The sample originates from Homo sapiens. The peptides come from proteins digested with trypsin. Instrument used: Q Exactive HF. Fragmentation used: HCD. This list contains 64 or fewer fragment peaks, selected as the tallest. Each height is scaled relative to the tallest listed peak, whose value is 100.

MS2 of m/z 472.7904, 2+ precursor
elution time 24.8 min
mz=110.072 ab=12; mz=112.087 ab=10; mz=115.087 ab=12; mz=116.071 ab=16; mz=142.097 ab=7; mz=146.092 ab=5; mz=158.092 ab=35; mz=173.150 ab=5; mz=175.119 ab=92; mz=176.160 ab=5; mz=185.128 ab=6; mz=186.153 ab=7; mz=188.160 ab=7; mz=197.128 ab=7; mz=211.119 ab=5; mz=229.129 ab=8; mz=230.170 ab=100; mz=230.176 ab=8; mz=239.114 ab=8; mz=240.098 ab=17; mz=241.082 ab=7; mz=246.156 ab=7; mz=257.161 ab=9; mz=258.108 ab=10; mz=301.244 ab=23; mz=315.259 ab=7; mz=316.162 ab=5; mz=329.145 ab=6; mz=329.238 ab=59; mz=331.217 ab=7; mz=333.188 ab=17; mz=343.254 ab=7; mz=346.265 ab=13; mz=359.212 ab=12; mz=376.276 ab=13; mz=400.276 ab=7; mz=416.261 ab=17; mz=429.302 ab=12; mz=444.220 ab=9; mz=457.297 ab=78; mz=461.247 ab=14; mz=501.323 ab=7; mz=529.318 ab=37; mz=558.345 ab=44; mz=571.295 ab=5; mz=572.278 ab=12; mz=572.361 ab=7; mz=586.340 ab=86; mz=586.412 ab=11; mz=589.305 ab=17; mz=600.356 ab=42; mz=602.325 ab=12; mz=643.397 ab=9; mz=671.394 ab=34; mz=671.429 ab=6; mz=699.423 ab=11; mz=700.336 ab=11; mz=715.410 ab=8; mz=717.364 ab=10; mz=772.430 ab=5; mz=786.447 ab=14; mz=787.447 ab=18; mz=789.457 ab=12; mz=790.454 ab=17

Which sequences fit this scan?
[+229.1629]-LGEAAVR
Confidence: 98%
Other possibilities: -

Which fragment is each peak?
y(1) (175.119) | y(4) (416.261) | y(6) (602.325) | b(1) (343.254) | b(2) (400.276) | b(3) (529.318) | b(4) (600.356) | b(5) (671.394) | y(1)-NH3 (158.092) | y(2)-NH3 (257.161) | a(1) (315.259) | a(3) (501.323) | a(4) (572.361) | a(5) (643.397) | int. GEA-H2O (240.098) | int. GEA (258.108) | int. GEAA (329.145) | immonium R-NH3 (112.087) | intact tag (230.170)

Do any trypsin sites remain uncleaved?
No.